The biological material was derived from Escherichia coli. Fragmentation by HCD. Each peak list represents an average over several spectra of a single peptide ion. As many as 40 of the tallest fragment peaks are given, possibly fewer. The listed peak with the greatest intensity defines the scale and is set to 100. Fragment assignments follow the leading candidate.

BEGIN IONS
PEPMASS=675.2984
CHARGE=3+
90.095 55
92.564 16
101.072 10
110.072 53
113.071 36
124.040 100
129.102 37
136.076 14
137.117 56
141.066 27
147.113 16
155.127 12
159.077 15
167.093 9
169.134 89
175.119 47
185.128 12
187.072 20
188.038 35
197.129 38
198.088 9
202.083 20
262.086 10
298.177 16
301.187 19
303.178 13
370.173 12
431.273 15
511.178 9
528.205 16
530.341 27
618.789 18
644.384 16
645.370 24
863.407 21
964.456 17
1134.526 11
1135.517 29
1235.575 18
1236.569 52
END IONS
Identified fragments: immonium Q 101.072, b2-CH4SO+ 141.066, y1+ 175.119, b3-CH4SO+ 198.088, b3+ 262.086, internal-PVT 298.177, y2+ 303.178, y3+ 431.273, b6-CH4SO+ 528.205, y4+ 530.341, y11++ 618.789, y5+ 645.370, y7+ 863.407, y8+ 964.456, y10+ 1135.517, y11+ 1236.569
Call: GM(+15.99)GESNPVTGNTCDN(+0.98)VKQR (prob. 0.99)
Elemental formula: C78H130N26O33S2; Calculated monoisotopic mass: 2022.8735 Da; Intensity explained: 33%; Bond coverage: 10 of 18; Protein match: Outer membrane protein A (ompA, P0A910); Taxon: Escherichia coli